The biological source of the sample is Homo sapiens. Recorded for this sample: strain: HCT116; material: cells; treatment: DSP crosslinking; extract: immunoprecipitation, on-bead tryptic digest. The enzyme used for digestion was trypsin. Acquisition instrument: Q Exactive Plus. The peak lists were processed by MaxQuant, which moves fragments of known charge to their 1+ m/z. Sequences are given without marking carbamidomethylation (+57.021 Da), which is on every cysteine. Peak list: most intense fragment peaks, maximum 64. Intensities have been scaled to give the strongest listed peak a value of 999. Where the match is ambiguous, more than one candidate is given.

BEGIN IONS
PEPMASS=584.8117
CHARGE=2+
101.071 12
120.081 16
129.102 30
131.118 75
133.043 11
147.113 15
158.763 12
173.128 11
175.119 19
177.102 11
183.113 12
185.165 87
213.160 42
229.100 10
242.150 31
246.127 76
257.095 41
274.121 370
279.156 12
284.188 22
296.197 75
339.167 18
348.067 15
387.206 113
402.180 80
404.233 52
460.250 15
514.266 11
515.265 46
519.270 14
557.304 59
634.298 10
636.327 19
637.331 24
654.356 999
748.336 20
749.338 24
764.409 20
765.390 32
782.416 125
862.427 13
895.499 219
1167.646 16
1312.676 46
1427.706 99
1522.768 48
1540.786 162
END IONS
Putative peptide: ICLQPPPTSR (confidence 99%)
Elemental formula: C50H85N15O15S | Calculated mass: 1167.6070 Da | Mass error: +1.6 ppm | Cleavages seen: 6 of 9 | Organism: Homo sapiens | Observed mass: 1167.609 Da | Residues whose order the peaks leave open: I1-C2, P7-S9
Explained peaks: y6 654.356 | b2 274.121 | y8 895.499 | y7 782.416 | b3 387.206 | internal-CLQ 402.180 | a2 246.127 | y5 557.304 | b4 515.265 | y7-NH3 765.390 | internal-LQ 242.150 | y6-NH3 637.331 | y7-H2O 764.409 | y1 175.119 | y4 460.250 | y5++ 279.156 | imm Q 101.071 | imm C(cam) 133.043